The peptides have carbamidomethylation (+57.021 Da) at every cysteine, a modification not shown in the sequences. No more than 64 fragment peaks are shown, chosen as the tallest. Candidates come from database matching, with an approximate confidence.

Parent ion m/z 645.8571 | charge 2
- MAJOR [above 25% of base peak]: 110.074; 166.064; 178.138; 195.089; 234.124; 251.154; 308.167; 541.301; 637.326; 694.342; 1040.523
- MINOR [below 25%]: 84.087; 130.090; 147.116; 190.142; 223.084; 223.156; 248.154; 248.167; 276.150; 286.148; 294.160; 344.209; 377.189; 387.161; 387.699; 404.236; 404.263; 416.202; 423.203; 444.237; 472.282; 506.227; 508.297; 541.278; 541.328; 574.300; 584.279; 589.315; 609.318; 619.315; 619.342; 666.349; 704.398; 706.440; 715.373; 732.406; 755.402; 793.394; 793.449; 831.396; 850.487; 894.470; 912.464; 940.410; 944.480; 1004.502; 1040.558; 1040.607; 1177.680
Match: IHGDLTLHGVTK, 99%
Modifications: none | Calculated mass: 1289.7092 Da | Mass error: -7.4 ppm | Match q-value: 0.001 | Neutral mass: 1289.700 Da
Peaks accounted for:
- b2, 251.154
- b6, 637.326
- b3, 308.167
- y5, 541.301
- y11²⁺, 589.315
- b4, 423.203
- y10, 1040.558
- a2, 223.156
- b6-H2O, 619.315
- y2, 248.154
- b8²⁺, 444.237
- b7-H2O, 732.406
- b9, 944.480

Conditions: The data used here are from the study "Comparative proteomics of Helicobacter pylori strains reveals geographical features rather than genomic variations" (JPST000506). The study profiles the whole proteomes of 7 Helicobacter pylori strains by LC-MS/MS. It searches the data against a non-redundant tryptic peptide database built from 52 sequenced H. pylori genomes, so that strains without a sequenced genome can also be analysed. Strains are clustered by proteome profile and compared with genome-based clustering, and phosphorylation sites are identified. The proteins had been digested by trypsin.